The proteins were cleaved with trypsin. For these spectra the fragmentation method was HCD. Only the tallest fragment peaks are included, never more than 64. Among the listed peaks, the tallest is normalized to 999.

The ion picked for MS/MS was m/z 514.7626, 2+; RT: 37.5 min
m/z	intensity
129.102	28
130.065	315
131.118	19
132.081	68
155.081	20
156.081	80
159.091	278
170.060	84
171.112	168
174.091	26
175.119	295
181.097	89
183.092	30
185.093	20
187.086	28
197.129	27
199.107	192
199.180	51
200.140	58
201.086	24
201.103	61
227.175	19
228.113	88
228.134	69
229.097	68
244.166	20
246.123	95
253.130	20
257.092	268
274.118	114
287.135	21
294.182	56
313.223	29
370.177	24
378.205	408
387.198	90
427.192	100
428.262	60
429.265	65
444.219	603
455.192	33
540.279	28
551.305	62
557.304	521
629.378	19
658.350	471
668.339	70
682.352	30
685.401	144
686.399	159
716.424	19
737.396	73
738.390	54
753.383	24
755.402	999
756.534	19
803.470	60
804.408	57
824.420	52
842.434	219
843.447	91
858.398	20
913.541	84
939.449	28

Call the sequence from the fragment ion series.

At charge 2+, a precursor m/z of 514.7626 gives a neutral mass of 1027.511 Da.

The y-ion series, read from the C-terminus, with a start of 19.018 (water plus a proton):
y1 175.119: +156.101 = R
y3 387.198: +212.079 = maybe D + P; order not shown
y4 444.219: +57.021 = G
y5 557.304: +113.085 = L/I
y6 658.350: +101.046 = T
y7 755.402: +97.052 = P
y8 842.434: +87.032 = S
Taking the last y ion from MH+ leaves 186.08 = W

These steps get as far as WSPTLG<gap 212.079>R, leaving the gaps open. L is written for L/I.

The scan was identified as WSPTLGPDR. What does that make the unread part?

Gap 212.079 -> PD (212.080)
Peptide mass: 1027.509 Da (calculated).

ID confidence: 99%
Interpreted peaks: int. GP 155.081; imm(W) 159.091; int. LG 171.112; y1 175.119; int. PT-H2O 181.097; int. SP 185.093; int. PT 199.107; a2 246.123; b2 274.118; y7^2 378.205; y3 387.198; y4-NH3 427.192; y4 444.219; y5-NH3 540.279; y5 557.304; y6 658.350; y7-H2O 737.396; y7 755.402; y8-H2O 824.420; y8 842.434